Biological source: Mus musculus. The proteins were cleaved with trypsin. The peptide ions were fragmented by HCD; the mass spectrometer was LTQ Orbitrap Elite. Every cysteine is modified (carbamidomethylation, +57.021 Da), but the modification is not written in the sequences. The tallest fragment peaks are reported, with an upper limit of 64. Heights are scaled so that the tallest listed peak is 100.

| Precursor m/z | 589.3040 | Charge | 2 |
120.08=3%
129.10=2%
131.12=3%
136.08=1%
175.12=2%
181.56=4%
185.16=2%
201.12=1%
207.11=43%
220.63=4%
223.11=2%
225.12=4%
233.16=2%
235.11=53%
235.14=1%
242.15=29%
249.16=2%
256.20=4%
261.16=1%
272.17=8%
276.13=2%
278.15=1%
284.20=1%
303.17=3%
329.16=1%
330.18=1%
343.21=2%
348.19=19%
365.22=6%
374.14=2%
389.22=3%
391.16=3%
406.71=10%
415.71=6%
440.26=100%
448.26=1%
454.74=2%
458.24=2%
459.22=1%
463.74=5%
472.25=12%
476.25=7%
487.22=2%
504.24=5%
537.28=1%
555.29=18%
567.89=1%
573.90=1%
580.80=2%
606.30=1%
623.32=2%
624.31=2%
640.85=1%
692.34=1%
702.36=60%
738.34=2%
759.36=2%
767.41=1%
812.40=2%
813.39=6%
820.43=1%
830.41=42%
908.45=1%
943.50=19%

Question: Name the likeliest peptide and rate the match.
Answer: SFLQFDPAPR - 99%

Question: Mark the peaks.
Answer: 120.08 immonium F, 175.12 y1, 207.11 a2, 233.16 internal-FL-CO, 235.11 b2, 242.15 internal-LQ, 261.16 internal-FL, 272.17 y2, 276.13 internal-QF, 278.15 y5 2+, 330.18 b3-H2O, 343.21 y3, 348.19 b3, 389.22 internal-FLQ, 391.16 internal-QFD, 406.71 y7-H2O 2+, 415.71 y7 2+, 440.26 y4, 448.26 a4, 458.24 b4-H2O, 459.22 b4-NH3, 463.74 y8-NH3 2+, 472.25 y8 2+, 476.25 b4, 504.24 internal-LQFD, 537.28 y5-H2O, 555.29 y5, 606.30 b5-NH3, 623.32 b5, 702.36 y6, 738.34 b6, 812.40 y7-H2O, 813.39 y7-NH3, 830.41 y7, 943.50 y8

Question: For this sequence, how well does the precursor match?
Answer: The theoretical value, m/z 589.3037, yields a relative error of +0.6 ppm.

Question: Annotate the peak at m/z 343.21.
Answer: m/z 343.21 is due to y3, that is, the last 3 residues (APR), charge 1+.

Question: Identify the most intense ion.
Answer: The signal at m/z 440.26 corresponds to y4, namely the last 4 residues (PAPR), charge 1+.